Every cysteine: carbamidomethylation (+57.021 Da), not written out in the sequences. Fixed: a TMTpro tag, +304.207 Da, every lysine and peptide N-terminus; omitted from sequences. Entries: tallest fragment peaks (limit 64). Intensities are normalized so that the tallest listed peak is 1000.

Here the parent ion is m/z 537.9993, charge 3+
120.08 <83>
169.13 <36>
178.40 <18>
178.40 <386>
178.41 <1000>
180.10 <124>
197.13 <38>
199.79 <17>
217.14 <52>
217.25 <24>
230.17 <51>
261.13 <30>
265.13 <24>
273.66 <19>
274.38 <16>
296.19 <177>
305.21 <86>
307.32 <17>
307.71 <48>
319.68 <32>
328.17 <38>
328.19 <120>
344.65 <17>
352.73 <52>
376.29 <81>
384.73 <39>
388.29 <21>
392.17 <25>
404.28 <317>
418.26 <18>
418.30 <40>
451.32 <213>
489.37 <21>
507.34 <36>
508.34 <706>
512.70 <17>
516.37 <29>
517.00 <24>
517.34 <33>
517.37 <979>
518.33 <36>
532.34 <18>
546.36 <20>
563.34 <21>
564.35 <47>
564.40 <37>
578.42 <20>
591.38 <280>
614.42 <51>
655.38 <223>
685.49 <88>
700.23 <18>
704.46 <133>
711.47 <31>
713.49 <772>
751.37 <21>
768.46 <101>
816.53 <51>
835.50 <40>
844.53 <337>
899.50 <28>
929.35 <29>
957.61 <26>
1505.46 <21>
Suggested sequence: VIPVMLM[+15.9949]GK (99%)
Modifications: oxidation on M7
Precursor mass error: +0.7 ppm
Share of listed intensity explained: 68%
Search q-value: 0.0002
Residues whose order the peaks leave open: none
Fragment ions: {"169.13": "int(PV-CO)", "197.13": "int(PV)", "261.13": "int(LM[+15.9949])", "296.19": "y(3)-CH4SO^2", "305.21": "intact tag", "319.68": "y(3)-NH3^2", "328.17": "int(PVM)", "328.19": "y(3)^2", "352.73": "y(4)-CH4SO^2", "376.29": "a(1)", "384.73": "y(4)^2", "392.17": "int(MLM[+15.9949])", "404.28": "b(1)", "451.32": "y(1)", "489.37": "a(2)", "508.34": "y(2)", "517.37": "b(2)", "591.38": "y(3)-CH4SO", "614.42": "b(3)", "655.38": "y(3)", "685.49": "a(4)", "704.46": "y(4)-CH4SO", "713.49": "b(4)", "768.46": "y(4)", "816.53": "a(5)", "835.50": "y(5)-CH4SO", "844.53": "b(5)", "899.50": "y(5)", "957.61": "b(6)"}

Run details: Species sampled: Homo sapiens. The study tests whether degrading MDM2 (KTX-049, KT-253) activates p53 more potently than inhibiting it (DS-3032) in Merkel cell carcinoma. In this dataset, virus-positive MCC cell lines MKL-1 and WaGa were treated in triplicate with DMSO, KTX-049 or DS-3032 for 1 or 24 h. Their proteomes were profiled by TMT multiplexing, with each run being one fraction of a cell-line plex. The digesting enzyme was trypsin. The peptide ions were fragmented by HCD; the mass spectrometer was Orbitrap Fusion Lumos.